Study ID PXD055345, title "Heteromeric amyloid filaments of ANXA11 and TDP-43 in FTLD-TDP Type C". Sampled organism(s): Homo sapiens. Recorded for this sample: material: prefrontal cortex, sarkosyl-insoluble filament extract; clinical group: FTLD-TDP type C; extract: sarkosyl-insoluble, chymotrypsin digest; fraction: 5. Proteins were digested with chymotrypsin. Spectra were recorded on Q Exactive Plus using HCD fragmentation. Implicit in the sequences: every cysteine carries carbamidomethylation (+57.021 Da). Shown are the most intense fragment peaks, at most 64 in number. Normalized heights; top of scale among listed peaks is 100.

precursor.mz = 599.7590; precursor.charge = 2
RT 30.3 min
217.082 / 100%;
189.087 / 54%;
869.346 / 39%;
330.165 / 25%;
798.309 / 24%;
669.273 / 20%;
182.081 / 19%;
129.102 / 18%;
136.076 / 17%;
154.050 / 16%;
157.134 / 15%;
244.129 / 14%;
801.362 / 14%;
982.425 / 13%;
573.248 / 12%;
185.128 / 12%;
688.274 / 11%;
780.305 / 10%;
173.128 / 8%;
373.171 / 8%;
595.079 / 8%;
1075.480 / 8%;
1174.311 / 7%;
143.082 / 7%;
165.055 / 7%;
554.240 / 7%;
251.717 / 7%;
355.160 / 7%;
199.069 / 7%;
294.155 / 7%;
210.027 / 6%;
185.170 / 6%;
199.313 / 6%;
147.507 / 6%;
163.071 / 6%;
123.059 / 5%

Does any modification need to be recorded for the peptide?
Yes, this peptide has deamidation on N9.

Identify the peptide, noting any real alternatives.
SELAEDKEN(deam)Y, probable

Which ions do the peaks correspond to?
{"217.082": "b2", "189.087": "a2", "869.346": "y7", "330.165": "b3", "798.309": "y6", "669.273": "y5", "182.081": "y1", "136.076": "immonium Y", "157.134": "internal LA-CO", "244.129": "internal DK", "982.425": "y8", "185.128": "internal LA", "780.305": "y6-H2O", "373.171": "internal EDK", "554.240": "y4", "355.160": "internal EDK-H2O", "199.069": "b2-H2O"}

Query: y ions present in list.
y1, y4, y5, y6, y7 and y8.

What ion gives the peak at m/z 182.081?
m/z 182.081 is labelled y1, which refers to the last residue (Y), charge 1+.